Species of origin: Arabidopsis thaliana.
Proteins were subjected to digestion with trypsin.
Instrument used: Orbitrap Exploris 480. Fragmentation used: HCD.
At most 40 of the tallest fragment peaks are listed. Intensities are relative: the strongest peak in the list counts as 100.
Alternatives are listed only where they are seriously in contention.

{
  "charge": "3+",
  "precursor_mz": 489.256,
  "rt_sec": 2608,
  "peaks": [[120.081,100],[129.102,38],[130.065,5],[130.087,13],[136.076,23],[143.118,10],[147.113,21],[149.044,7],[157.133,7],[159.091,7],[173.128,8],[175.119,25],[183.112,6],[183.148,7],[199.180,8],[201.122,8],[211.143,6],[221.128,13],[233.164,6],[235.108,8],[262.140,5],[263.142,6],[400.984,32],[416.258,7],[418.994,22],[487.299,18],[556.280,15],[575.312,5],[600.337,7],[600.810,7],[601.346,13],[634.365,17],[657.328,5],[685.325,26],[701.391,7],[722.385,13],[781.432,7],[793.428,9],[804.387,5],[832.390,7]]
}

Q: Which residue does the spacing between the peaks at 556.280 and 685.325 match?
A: Taking the difference yields 129.045, in agreement with glutamate (E), residue mass 129.043.

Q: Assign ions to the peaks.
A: 120.081 immonium F; 175.119 y1; 221.128 b4^2+; 416.258 y3; 487.299 y4; 556.280 b5; 634.365 y5; 657.328 a6; 685.325 b6; 781.432 y6; 832.390 b7

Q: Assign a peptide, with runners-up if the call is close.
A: GRLNDEFFAQIR (0.99)

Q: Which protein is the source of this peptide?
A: Dimethylallyl, adenosine tRNA methylthiotransferase (At1g62780, Q8VY70), residues 113 to 124 (other genes whose proteins hold it: 2).

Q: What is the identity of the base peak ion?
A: m/z 120.081 = immonium F; the immonium ion of phenylalanine.

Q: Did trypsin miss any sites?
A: missed=1; after R2.

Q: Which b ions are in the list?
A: b4, b5, b6 and b7.